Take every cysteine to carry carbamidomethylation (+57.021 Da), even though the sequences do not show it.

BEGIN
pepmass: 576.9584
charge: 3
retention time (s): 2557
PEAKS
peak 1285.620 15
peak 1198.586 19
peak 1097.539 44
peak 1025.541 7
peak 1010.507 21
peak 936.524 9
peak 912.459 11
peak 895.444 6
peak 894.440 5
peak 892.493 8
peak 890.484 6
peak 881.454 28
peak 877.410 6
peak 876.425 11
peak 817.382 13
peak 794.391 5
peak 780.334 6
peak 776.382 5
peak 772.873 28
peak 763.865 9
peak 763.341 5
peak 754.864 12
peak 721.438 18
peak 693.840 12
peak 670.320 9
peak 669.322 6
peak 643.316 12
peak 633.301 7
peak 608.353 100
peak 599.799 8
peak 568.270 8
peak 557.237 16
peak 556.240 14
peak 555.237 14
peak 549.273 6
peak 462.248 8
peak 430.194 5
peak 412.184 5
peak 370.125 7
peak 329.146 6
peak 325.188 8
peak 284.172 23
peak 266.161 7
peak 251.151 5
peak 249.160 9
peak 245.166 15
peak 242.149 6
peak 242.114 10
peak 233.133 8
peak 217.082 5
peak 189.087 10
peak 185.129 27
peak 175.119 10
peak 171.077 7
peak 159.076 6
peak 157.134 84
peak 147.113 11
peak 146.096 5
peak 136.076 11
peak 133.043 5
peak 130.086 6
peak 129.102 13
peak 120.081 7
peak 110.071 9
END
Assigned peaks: {"147.113": "y1 +K", "284.172": "y2 +H", "608.353": "y5 +PNI", "721.438": "y6 +L", "1010.507": "y8 +EC", "1097.539": "y9 +S", "549.273": "y9++", "1198.586": "y10 +T", "599.799": "y10++", "1285.620": "y11 +S", "643.316": "y11++", "693.840": "y12++ +T", "772.873": "y14++ +GT", "185.129": "b2 +AL", "242.149": "b3 +G", "129.102": "y1-H2O", "130.086": "y1-NH3", "266.161": "y2-H2O", "763.865": "y14-H2O++", "325.188": "b4-H2O", "157.134": "a2", "159.076": "GT internal", "171.077": "TS-H2O internal", "189.087": "TS internal", "217.082": "SE internal", "251.151": "IH internal", "462.248": "PNIH internal", "110.071": "imm H", "133.043": "imm C(cam)"}
Leading candidate: ALGTTSTSECLPNIHK (0.99)
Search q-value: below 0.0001
Protein's organism: Toxoplasma gondii
Neutral mass: 1727.853 Da
Order taken from the database: A1-L2, E9-C10, P12-I14

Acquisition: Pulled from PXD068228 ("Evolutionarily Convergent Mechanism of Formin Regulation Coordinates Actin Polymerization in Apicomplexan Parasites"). The biological material was derived from Toxoplasma gondii ME49. The sample: strain: ME49; extract: in-gel tryptic digest. Proteolysis: trypsin. MS used: Orbitrap Eclipse.